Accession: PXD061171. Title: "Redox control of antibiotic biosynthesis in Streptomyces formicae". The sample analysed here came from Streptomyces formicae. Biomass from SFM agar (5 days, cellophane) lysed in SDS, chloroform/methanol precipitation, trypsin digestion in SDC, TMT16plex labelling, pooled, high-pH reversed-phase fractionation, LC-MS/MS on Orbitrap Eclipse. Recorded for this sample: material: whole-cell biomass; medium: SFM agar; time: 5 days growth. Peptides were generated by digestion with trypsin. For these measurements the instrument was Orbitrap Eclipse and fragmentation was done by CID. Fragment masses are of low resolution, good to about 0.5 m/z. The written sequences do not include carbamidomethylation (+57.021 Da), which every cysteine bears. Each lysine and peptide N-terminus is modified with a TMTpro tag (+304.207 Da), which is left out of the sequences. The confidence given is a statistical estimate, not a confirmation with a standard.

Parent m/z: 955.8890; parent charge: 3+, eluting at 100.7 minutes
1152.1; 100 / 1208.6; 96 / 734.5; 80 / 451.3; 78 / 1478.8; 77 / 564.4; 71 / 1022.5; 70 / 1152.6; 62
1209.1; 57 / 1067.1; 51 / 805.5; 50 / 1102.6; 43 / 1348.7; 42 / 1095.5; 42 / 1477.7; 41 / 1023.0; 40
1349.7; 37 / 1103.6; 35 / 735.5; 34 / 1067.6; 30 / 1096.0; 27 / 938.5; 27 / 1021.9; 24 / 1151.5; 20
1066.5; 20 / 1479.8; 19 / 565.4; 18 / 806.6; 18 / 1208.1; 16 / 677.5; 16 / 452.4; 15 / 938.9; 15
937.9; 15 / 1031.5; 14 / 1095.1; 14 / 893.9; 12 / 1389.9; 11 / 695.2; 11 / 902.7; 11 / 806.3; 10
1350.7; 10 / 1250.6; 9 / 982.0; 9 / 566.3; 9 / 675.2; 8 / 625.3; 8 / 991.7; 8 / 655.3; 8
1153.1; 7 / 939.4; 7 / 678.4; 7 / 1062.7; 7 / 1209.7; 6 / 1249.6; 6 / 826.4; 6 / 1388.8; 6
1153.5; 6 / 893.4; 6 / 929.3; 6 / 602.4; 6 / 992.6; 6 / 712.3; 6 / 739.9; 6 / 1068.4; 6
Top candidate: LLASQEGVFVEPASAASVAGLLK 99%
Modified residues: only the fixed ones; Molecular formula: C118[13C]14H219N27[15N]4O38; Calculated monoisotopic mass: 2864.6508 Da; Mass error: -2.0 ppm; Share of listed intensity explained: 61%; Cleavages seen: 12 of 22; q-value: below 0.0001; Source protein: Threonine synthase (KY5_5473, A0A291QFK9); Neutral mass: 2864.645 Da; Order not fixed by the main ion series: L1-A3, S4-V8, P12-A15, S17-V18
Annotated peaks: 451.3: y1, 452.4: y1 isotope, 564.4: y2, 565.4: y2 isotope, 602.4: b3, 625.3: b9++, 677.5: y3, 678.4: y3 isotope, 695.2: y12++, 734.5: y4, 735.5: y4 isotope, 739.9: b11++, 805.5: y5, 893.4: b15-H2O++, 902.7: b15++, 938.5: b16++, 991.7: y7, 992.6: y7 isotope, 1021.9: b18-H2O++, 1031.5: b18++, 1062.7: y8, 1067.1: b19++, 1095.5: b20++, 1102.6: b8, 1103.6: b8 isotope, 1152.1: b21++, 1208.6: b22++, 1249.6: b9, 1348.7: b10, 1349.7: b10 isotope, 1388.8: y12, 1477.7: b11